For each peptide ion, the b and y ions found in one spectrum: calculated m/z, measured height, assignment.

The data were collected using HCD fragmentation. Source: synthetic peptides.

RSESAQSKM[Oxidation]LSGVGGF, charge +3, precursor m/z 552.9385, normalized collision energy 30
(166.086,999) y1+,
(223.108,350) y2+,
(280.129,220) y3+,
(373.183,60) b3+,
(379.198,30) y4+,
(436.219,20) y5+,
(460.215,50) b4+,
(511.240,30) b9++,
(523.251,20) y6+,
(531.252,150) b5+,
(567.782,60) b10++,
(599.300,20) y12++,
(611.298,70) b11++,
(639.809,220) b12++,
(659.311,300) b6+,
(689.343,120) b13++,
(717.854,40) b14++,
(746.343,210) b7+,
(874.438,60) b8+,
(998.498,10) y10+

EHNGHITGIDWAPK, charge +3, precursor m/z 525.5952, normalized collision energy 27
(147.113,90) y1+,
(244.166,779) y2+,
(267.109,220) b2+,
(288.120,200) b5++,
(315.203,120) y3+,
(344.662,220) b6++,
(381.152,20) b3+,
(395.186,160) b7++,
(423.696,80) b8++,
(444.235,70) y8++,
(480.238,20) b9++,
(500.777,50) y9++,
(501.282,410) y4+,
(537.752,200) b10++,
(569.306,80) y10++,
(575.232,569) b5+,
(597.817,100) y11++,
(616.309,270) y5+,
(630.791,80) b11++,
(654.838,420) y12++,
(666.310,130) b12++,
(688.316,80) b6+,
(723.368,40) y13++,
(729.393,90) y6+,
(786.414,679) y7+,
(846.385,20) b8+,
(887.462,999) y8+,
(1000.546,110) y9+,
(1074.496,80) b10+

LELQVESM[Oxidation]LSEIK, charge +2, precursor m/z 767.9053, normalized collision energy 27
(147.113,240) y1+,
(243.134,999) b2+,
(260.197,180) y2+,
(356.218,260) b3+,
(476.271,170) y4+,
(484.277,210) b4+,
(583.345,150) b5+,
(589.356,60) y5+,
(590.300,60) y10++,
(646.842,150) y11++,
(711.363,60) y12++,
(736.391,220) y6+,
(823.423,340) y7+,
(952.466,819) y8+,
(1051.534,849) y9+,
(1179.593,380) y10+,
(1275.614,200) b11+,
(1292.677,260) y11+,
(1388.698,60) b12+

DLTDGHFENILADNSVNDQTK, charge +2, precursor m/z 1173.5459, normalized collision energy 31
(147.113,190) y1+,
(229.118,170) b2+,
(248.160,350) y2+,
(376.219,380) y3+,
(491.246,490) y4+,
(605.289,779) y5+,
(639.273,929) b6+,
(704.357,360) y6+,
(786.342,619) b7+,
(791.389,410) y7+,
(905.432,869) y8+,
(915.384,609) b8+,
(922.942,160) y16++,
(1020.459,679) y9+,
(1029.427,849) b9+,
(1059.490,200) y19++,
(1091.496,999) y10+,
(1142.511,869) b10+,
(1204.580,869) y11+,
(1255.595,509) b11+,
(1326.632,340) b12+,
(1431.707,270) y13+,
(1441.659,370) b13+,
(1560.750,170) y14+,
(1707.818,330) y15+

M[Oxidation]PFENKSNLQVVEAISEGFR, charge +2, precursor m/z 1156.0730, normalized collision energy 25
(379.209,363) y3+,
(521.206,272) b4+,
(595.283,500) y5+,
(635.249,272) b5+,
(763.344,409) b6+,
(779.405,454) y7+,
(895.973,363) y16++,
(908.447,363) y8+,
(1007.516,500) y9+,
(1034.029,999) y18++,
(1077.503,454) b9+,
(1106.584,500) y10+,
(1234.643,363) y11+,
(1304.630,227) b11+,
(1403.699,272) b12+,
(1461.770,272) y13+,
(1532.741,272) b13+,
(1548.802,636) y14+,
(1676.897,227) y15+,
(1790.940,227) y16+